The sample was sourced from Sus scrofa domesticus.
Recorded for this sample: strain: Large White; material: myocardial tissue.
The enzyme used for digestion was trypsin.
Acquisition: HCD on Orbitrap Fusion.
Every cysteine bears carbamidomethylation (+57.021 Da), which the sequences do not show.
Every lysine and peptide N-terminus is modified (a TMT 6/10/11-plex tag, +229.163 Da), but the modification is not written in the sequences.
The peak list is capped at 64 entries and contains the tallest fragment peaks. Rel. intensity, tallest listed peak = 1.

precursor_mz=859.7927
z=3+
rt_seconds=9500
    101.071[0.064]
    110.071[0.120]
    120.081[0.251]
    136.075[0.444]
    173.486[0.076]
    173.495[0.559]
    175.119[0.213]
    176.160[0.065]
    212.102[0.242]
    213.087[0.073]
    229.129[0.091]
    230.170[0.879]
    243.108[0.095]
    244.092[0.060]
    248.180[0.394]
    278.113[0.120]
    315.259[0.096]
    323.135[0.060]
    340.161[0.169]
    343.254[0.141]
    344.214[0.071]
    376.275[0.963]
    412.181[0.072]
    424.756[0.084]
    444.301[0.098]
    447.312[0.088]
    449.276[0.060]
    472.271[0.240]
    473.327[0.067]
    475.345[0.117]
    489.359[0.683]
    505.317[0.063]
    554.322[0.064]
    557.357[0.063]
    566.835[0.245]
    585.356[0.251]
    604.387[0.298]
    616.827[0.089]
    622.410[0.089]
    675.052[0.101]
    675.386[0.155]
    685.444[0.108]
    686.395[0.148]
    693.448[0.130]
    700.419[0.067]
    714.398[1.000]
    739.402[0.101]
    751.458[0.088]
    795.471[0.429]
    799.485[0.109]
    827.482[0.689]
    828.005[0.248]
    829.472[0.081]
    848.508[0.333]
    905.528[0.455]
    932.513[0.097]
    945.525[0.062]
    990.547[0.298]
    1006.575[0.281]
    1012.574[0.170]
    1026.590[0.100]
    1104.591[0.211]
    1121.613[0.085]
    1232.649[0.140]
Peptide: NQLEIYNQPNQTGPFDIK (confident)
Modified residues: only the fixed ones | Monoisotopic mass: 2576.3640 Da | Precursor mass error: -3.0 ppm | Explained intensity: 63% | Bonds covered: 15 of 17 | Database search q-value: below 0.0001 | Precursor neutral mass: 2576.356 Da | Order not shown by the fragments: P9-Q11
Marked peaks:
- imm. Q, 101.071
- imm. F, 120.081
- imm. Y, 136.075
- int PN, 212.102
- cleaved tag, 230.170
- int NQ, 243.108
- int YN, 278.113
- int NQP, 340.161
- b1, 344.214
- y1, 376.275
- y5^2, 424.756
- b2, 472.271
- y2, 489.359
- a3, 557.357
- b3, 585.356
- y3, 604.387
- b4, 714.398
- y4, 751.458
- a5, 799.485
- b5, 827.482
- y5, 848.508
- y6, 905.528
- b6, 990.547
- y7, 1006.575
- b7, 1104.591
- b8, 1232.649